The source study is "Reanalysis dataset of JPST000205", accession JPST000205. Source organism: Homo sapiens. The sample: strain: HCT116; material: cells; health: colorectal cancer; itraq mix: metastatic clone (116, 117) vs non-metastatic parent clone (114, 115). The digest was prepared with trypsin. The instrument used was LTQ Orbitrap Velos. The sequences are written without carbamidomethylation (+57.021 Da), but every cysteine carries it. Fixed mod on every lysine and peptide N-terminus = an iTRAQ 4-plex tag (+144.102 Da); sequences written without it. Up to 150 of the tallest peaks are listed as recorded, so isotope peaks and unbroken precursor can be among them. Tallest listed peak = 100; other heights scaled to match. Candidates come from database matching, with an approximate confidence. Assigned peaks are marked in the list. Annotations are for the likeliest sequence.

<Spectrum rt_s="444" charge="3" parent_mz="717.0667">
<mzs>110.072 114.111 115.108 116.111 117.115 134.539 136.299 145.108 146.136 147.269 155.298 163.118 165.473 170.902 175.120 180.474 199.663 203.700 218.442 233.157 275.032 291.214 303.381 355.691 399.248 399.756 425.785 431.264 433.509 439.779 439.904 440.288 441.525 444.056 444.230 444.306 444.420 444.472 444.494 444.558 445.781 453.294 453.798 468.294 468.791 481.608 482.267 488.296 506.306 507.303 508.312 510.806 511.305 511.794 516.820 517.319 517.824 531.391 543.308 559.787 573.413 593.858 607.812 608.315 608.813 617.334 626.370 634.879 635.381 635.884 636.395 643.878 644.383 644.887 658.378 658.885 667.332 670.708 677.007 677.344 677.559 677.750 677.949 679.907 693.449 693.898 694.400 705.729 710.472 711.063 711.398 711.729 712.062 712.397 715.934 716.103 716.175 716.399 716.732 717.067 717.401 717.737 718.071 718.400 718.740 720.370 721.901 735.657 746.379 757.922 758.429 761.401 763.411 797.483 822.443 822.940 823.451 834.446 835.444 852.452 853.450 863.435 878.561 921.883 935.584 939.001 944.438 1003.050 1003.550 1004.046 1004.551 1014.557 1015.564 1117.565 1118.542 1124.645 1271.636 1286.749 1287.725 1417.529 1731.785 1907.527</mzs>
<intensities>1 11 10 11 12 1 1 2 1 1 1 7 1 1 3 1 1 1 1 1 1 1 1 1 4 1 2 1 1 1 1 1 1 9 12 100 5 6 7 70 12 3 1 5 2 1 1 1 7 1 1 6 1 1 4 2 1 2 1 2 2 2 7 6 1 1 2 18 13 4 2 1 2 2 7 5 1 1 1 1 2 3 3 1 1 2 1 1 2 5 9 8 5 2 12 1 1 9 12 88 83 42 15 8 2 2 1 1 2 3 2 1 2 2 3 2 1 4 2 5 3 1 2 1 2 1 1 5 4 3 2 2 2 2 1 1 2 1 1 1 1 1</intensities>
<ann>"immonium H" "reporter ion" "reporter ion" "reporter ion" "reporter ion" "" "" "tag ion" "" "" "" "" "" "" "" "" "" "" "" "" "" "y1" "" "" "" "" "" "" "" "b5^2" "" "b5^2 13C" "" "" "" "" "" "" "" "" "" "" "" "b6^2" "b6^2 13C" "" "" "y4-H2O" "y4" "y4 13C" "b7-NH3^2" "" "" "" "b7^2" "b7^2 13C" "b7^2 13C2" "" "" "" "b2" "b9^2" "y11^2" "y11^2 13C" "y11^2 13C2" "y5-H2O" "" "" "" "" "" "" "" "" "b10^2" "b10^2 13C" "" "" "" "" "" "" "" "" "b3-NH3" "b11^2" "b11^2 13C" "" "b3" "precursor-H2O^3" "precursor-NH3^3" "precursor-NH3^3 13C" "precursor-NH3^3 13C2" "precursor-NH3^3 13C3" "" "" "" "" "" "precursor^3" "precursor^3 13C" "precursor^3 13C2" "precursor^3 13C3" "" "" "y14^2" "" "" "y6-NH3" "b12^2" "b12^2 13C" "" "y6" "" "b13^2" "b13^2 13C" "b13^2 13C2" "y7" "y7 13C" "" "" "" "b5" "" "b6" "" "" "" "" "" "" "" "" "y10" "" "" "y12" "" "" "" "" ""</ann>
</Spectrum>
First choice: KRHPAGPPGEAQEGSAK
Match probability: 0.99
Modified residues: only the fixed ones
Molecular formula: C84[13C]9H153N28[15N]3O27
Calculated monoisotopic mass: 2148.1765 Da
Precursor error: +0.8 ppm
Backbone bonds with an ion: 11 of 16
Measured neutral mass: 2148.178 Da
Stretches of unproven order: K1-R2, P4-A5, P8-G9, G14-A16